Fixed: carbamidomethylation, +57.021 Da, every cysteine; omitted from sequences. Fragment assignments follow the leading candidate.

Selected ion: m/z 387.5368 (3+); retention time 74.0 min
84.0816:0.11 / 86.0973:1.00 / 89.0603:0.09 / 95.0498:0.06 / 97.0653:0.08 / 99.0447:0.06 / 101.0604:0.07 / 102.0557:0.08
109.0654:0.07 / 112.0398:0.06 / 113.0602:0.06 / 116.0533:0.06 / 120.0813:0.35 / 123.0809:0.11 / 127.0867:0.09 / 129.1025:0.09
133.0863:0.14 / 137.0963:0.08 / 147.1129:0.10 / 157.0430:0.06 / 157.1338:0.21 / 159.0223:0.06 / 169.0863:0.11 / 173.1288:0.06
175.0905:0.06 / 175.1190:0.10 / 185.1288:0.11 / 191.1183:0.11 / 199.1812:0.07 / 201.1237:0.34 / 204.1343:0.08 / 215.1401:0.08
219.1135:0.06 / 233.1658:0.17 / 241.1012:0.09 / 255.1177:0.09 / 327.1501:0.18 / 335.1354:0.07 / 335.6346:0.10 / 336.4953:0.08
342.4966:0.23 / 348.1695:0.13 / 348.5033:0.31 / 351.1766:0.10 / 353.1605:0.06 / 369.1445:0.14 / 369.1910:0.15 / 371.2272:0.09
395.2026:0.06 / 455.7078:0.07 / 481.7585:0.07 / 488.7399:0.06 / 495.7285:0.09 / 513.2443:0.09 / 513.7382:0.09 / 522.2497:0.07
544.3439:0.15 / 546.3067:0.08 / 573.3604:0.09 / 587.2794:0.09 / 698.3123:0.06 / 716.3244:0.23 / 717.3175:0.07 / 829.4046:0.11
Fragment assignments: {"y1": 147.1129, "y5": 587.2794, "y6": 716.3244, "y7": 829.4046, "y8++": 488.7399, "b2": 185.1288, "y1-H2O": 129.1025, "y6-H2O": 698.3123, "a2": 157.1338, "immonium K-NH3": 84.0816, "immonium L/I": 86.0973, "immonium E": 102.0557, "immonium F": 120.0813}
Match: LAFLESTHDK
Posterior probability: 0.99
Chemical formula: C52H81N13O17
Calculated mass: 1159.5873 Da
Matched intensity: 33%
Bonds covered: 5 of 9
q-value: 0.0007
Species: Saccharomyces cerevisiae

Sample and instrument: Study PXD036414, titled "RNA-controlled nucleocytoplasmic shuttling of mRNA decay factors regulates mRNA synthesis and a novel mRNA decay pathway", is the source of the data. Organism(s): Saccharomyces cerevisiae. Sample details: treatment: anti-FLAG pull-down (bait Xrn1-FLAG); extract: SDS-PAGE in-gel tryptic digest. Digestion was done with trypsin. Fragment spectra were generated by HCD and measured on Q Exactive.